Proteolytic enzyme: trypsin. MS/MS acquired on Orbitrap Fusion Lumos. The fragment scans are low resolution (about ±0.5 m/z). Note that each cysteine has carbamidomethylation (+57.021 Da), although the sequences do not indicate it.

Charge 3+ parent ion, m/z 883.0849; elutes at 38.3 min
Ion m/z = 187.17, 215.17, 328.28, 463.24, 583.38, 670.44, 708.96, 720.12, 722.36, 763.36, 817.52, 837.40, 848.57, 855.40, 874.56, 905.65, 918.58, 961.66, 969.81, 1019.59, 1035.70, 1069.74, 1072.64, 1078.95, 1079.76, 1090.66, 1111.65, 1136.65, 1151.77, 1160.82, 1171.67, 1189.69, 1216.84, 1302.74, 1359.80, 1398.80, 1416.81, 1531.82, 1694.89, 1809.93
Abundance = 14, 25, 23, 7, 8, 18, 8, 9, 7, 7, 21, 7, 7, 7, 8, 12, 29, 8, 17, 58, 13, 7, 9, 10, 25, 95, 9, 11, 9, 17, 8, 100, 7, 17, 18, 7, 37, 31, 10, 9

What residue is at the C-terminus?
Residue: arginine (R).

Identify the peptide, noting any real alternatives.
DVLYSMEDYDGGIVATTFSSHIAR
Est. probability: 99%

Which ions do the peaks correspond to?
a2 at 187.17 | b2 at 215.17 | b3 at 328.28 | a4 at 463.24 | y5 at 583.38 | y6 at 670.44 | y14 2+ at 708.96 | y20 3+ at 720.12 | y7 at 817.52 | y17 2+ at 905.65 | y8 at 918.58 | y18 2+ at 969.81 | y9 at 1019.59 | y19 2+ at 1035.70 | y10-H2O at 1072.64 | y20 2+ at 1078.95 | y10 at 1090.66 | y21-H2O 2+ at 1151.77 | y21 2+ at 1160.82 | y11-H2O at 1171.67 | y11 at 1189.69 | y12 at 1302.74 | y13 at 1359.80 | y14-H2O at 1398.80 | y14 at 1416.81 | y15 at 1531.82 | y16 at 1694.89 | y17 at 1809.93

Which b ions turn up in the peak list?
b2 and b3.